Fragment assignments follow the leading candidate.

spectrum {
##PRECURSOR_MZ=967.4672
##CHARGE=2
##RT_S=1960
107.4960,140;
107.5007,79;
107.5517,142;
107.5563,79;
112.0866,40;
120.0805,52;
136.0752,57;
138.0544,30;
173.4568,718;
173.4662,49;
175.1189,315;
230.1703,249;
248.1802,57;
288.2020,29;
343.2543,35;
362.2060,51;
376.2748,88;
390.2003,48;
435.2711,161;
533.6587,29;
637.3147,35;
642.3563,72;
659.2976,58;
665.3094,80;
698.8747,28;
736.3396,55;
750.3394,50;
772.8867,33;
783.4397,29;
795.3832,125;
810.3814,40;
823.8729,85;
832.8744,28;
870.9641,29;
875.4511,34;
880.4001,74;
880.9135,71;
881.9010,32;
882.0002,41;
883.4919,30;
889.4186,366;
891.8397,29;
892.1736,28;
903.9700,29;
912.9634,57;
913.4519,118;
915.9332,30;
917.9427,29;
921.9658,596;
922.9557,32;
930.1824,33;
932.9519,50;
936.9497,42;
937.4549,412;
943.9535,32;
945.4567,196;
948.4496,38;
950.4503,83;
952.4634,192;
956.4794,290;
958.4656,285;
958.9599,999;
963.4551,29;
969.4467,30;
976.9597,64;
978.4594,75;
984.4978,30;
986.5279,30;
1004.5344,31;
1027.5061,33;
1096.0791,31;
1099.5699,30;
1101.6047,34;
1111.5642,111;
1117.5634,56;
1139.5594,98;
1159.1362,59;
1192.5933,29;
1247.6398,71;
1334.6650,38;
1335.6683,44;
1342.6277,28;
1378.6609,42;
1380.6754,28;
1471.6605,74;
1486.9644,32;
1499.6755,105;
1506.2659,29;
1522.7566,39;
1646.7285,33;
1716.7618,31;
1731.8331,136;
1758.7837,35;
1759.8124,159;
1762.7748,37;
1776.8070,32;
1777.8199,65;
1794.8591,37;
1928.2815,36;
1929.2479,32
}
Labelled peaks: [(175.12, "y1"), (288.20, "y2"), (435.27, "y3"), (795.38, "y6"), (772.89, "y13²⁺"), (390.20, "b1"), (665.31, "b4"), (875.45, "b6"), (1139.56, "b8"), (1499.68, "b11"), (1646.73, "b12"), (1759.81, "b13"), (1192.59, "b9-H2O"), (362.21, "a1"), (637.31, "a4"), (1111.56, "a8"), (1731.83, "a13"), (958.47, "precursor-H2O²⁺"), (958.96, "precursor-NH3²⁺"), (112.09, "imm R-NH3"), (120.08, "imm F"), (230.17, "whole tag")]
Candidate: [+229.1629]-C[+57.0215]STSPLLEAC[+57.0215]EFLR with a sodium ion in place of a proton (+21.982 Da); the site is not settled (90%)
Source protein: Lactotransferrin (LTF, P02788)
Protein positions: 696-709
Observed mass: 1932.920 Da

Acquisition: The sample was taken from Homo sapiens. The sample: material: sperm from semen; clinical group: normal. The digest was prepared with trypsin. Run on Orbitrap Fusion, fragmented with HCD.